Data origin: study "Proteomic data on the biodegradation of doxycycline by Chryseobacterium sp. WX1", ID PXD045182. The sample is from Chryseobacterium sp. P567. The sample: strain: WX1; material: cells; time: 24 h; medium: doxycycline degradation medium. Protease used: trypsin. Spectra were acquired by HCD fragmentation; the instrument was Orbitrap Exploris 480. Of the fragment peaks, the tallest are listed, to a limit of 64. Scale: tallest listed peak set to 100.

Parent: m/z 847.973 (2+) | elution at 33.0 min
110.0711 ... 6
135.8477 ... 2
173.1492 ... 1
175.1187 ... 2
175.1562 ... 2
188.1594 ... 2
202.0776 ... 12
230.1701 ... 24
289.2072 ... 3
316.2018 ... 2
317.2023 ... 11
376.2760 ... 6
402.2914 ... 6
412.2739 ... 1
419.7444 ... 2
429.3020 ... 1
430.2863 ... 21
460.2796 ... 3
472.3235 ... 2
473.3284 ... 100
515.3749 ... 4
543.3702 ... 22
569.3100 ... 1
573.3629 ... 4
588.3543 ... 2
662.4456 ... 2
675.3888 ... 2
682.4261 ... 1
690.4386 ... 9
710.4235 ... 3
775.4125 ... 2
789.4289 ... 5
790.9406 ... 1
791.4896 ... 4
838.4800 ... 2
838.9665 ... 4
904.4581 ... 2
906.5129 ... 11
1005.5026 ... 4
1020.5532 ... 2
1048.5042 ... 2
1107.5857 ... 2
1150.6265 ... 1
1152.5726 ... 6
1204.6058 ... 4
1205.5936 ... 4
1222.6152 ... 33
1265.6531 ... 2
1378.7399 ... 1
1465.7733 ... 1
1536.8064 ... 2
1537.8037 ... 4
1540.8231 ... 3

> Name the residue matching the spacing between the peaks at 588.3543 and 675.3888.
Measured gap 87.0345 versus residue mass 87.0320: a match to serine (S).

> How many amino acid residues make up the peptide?
Number of residues: 11.

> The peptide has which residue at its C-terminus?
Lysine, K.

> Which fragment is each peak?
473.3284 -> y2, 1222.6152 -> b9, 230.1701 -> intact tag, 543.3702 -> b3, 430.2863 -> b2, 317.2023 -> b1, 906.5129 -> b6, 690.4386 -> b4, 1152.5726 -> y8, 376.2760 -> y1, 402.2914 -> a2, 789.4289 -> y5, 1204.6058 -> b9-H2O, 1205.5936 -> b9-NH3, 515.3749 -> a3, 791.4896 -> b5, 1005.5026 -> y7, 838.9665 -> p-H2O++, 289.2072 -> a1, 1265.6531 -> y9, 1020.5532 -> b7, 904.4581 -> y6, 662.4456 -> a4, 1107.5857 -> b8, 588.3543 -> y3, 675.3888 -> y4, 412.2739 -> b2-H2O, 1378.7399 -> y10

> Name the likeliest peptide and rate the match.
(+229.16)-SLIFTDNSDPK(+229.16)
Certainty: very strong, 99%
Other contenders: none

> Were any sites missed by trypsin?
There are none.

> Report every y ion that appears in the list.
y1, y2, y3, y4, y5, y6, y7, y8, y9 and y10.